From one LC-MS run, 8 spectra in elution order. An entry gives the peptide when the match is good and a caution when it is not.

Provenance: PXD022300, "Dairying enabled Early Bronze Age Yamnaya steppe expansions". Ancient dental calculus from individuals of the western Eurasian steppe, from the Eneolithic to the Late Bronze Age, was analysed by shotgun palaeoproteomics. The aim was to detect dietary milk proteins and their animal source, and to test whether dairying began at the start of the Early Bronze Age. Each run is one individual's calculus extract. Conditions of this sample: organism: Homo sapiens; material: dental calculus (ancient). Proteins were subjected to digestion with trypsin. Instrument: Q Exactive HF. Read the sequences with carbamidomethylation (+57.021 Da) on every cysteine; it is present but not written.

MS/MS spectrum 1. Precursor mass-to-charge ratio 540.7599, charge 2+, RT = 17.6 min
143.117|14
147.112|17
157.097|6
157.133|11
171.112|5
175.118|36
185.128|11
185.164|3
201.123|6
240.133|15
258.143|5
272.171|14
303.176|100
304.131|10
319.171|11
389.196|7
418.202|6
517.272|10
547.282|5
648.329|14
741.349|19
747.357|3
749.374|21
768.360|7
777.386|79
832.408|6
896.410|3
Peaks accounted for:
y2	303.176
y6	777.386
y1	175.118
b3-CH4SO	240.133
y4	517.272
b3	304.131
y6(2+)	389.196
y3	418.202
b2	157.097
Putative IDs:
1. VGM(ox)PYVN(deam)QR (high, 95%)

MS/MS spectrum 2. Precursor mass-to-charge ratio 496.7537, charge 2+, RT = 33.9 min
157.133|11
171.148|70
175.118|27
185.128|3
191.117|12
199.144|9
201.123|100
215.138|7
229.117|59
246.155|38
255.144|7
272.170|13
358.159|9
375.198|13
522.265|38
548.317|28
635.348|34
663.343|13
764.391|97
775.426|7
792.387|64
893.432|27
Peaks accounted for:
a2	201.123
y6	764.391
b2	229.117
y4	522.265
y2	246.155
y5	635.348
y1	175.118
y7	893.432
y3	375.198
b3	358.159
Putative IDs:
1. VQ(deam)ELFEAR (moderate, 80%)
2. VQ(deam)EIFEAR (very low, 20%)
The sequence fits with Ile and with Leu.

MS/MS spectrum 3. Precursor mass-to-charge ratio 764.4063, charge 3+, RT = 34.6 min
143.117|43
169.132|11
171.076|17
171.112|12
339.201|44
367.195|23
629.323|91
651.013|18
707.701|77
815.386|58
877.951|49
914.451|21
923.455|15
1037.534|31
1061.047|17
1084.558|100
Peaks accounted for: -
Putative IDs: none found

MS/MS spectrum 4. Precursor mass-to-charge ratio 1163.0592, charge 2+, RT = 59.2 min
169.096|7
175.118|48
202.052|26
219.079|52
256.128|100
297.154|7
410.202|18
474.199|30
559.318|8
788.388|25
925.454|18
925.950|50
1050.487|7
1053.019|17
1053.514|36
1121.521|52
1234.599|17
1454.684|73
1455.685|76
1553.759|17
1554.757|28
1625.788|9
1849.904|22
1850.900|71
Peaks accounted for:
int PAS	256.128
y13 M+1	1455.685
y13	1454.684
y18 M+1	1850.900
b2	219.079
y10	1121.521
y18(2+) M+1	925.950
y1	175.118
y21(2+) M+1	1053.514
b5	474.199
y14 M+1	1554.757
y7	788.388
y18	1849.904
b5-CH4SO	410.202
y18(2+)	925.454
y11	1234.599
y21(2+)	1053.019
y14	1553.759
y9	1050.487
int PA	169.096
int PGAA	297.154
Putative IDs:
1. AM(ox)PASPGAAVGYIAFDNEEAVAR isolated at M+2 (high, 90%)

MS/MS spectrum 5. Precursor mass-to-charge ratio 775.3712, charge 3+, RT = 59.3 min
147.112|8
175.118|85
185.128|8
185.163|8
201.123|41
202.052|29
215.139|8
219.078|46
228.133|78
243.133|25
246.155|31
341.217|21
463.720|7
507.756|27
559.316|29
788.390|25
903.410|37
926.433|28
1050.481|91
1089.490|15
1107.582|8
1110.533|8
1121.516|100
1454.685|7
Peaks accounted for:
y10	1121.516
y9	1050.481
y1	175.118
int AVG	228.133
b2	219.078
y8	903.410
y2	246.155
b11	926.433
y7	788.390
b12	1089.490
int IA	185.128
y13	1454.685
Putative IDs:
1. AM(ox)PASPGAAVGYIAFDNEEAVAR isolated at M+1 (high, 85%)
2. AMPASP(ox)GAAVGYIAFDNEEAVAR isolated at M+1 (very low, 5%)
The doubt is over which residue is modified.

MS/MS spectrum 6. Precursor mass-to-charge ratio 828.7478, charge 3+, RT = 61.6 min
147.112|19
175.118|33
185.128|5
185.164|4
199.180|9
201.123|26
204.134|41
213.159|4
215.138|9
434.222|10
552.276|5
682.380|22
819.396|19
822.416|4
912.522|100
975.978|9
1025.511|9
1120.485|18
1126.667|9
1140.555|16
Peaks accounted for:
y2	204.134
int VT	201.123
y12(2+)	682.380
b7	819.396
y1	147.112
b10	1120.485
b20(2+)	1140.555
y4	434.222
b17(2+)	975.978
b18(2+)	1025.511
int TL	215.138
precursor-H2O(3+)	822.416
int IV-CO	185.164
int IV	213.159
Putative IDs:
1. RGETLFDEGDLGDRLYIVTEGK isolated at M+1 (high, 90%)

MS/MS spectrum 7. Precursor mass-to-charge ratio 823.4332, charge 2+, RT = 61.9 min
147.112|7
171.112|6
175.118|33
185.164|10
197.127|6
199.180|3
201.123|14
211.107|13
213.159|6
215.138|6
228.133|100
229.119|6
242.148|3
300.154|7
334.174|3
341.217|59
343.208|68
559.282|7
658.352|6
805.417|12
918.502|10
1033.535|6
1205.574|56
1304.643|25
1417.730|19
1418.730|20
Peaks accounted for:
b2	228.133
y3	343.208
b3	341.217
y11	1205.574
y1	175.118
y12	1304.643
y13 M+1	1418.730
y13	1417.730
int VT	201.123
b2-NH3	211.107
y7	805.417
int LV-CO	185.164
y8	918.502
y5	559.282
int LV	213.159
int DL	229.119
y6	658.352
y9	1033.535
int QL	242.148
Putative IDs:
1. VQLVGDDLFVTN(deam)PAR isolated at M+1 (high, 90%)

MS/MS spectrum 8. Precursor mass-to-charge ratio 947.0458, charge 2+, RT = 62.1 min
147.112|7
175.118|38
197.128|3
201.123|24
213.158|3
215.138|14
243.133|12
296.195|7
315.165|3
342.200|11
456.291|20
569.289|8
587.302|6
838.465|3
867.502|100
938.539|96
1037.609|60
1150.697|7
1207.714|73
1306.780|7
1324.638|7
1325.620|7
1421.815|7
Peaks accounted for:
y8	867.502
y9	938.539
y12	1207.714
y10	1037.609
y1	175.118
b2	201.123
y4	456.291
int TI	215.138
b6-H2O	569.289
y11	1150.697
b3-H2O	296.195
y14	1421.815
y13	1306.780
b6	587.302
int TI-H2O	197.128
b9-H2O	838.465
int SVQ	315.165
int LV	213.158
Putative IDs:
1. VTISAN(deam)VGLVAPSVQPALR (high, 90%)